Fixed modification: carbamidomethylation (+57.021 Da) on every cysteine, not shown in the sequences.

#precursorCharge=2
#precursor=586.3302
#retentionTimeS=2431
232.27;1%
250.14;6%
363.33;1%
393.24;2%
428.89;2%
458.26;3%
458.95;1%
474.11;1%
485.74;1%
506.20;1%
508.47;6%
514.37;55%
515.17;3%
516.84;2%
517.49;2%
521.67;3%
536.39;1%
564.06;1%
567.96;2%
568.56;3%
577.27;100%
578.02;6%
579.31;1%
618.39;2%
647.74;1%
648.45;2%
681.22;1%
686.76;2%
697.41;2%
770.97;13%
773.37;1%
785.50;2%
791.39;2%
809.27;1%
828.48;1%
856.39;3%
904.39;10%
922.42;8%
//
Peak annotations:
y2: 250.14
y6: 648.45
y7: 785.50
y7^2: 393.24
y8: 856.39
b8: 922.42
y4-H2O: 458.26
b8-H2O: 904.39
Leading candidate: EWAHATIIPK[+6.0201]
Confidence: firm, 99%
Runners-up: none
Mods: a heavy SILAC label on K10; Molecular formula: C49[13C]6H84N14O14; Mass error: -2.9 ppm; Cleavages seen: 4 of 9; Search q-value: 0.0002; From protein: Serine/threonine-protein phosphatase 2A 65 kDa regulatory subunit A alpha isoform (Ppp2r1a, Q76MZ3); Residues: 476-485; Neutral mass: 1170.646 Da

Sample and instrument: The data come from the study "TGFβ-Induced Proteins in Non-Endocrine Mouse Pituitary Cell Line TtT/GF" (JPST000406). Species sampled: Mus musculus. Recorded for this sample: strain: TtT/GF; material: cultured cells; silac mix: vehicle (light) and TGFβ (heavy); fraction: fraction 15. Protease: trypsin. Run on LTQ Orbitrap. Fragment m/z values are accurate only to about 0.5.